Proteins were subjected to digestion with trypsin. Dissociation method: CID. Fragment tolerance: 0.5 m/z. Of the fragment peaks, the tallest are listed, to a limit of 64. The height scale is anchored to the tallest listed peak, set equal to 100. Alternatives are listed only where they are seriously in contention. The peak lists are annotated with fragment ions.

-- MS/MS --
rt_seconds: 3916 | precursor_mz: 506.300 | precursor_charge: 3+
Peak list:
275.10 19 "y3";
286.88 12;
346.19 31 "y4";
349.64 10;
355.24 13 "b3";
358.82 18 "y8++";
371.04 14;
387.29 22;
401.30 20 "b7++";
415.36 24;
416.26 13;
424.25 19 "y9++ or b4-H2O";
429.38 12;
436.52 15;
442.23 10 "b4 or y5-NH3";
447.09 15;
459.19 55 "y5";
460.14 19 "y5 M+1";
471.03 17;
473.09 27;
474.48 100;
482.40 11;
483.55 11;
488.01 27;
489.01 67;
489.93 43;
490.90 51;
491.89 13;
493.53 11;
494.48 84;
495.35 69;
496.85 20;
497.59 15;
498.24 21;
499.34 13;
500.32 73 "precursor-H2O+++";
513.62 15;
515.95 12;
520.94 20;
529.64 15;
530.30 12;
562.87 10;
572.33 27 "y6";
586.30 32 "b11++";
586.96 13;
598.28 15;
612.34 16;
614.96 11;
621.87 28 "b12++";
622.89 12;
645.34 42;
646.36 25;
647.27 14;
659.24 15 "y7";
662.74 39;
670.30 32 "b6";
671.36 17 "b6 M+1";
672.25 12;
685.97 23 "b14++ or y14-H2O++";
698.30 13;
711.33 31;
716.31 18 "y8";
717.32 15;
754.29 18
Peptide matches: {"KLISLDMGSLLAGAK": "98%"}
Elemental formula: C67H121N17O20S; Calculated mass: 1515.8695 Da; Intensity explained: 30%; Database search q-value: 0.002; Measured neutral mass: 1515.878 Da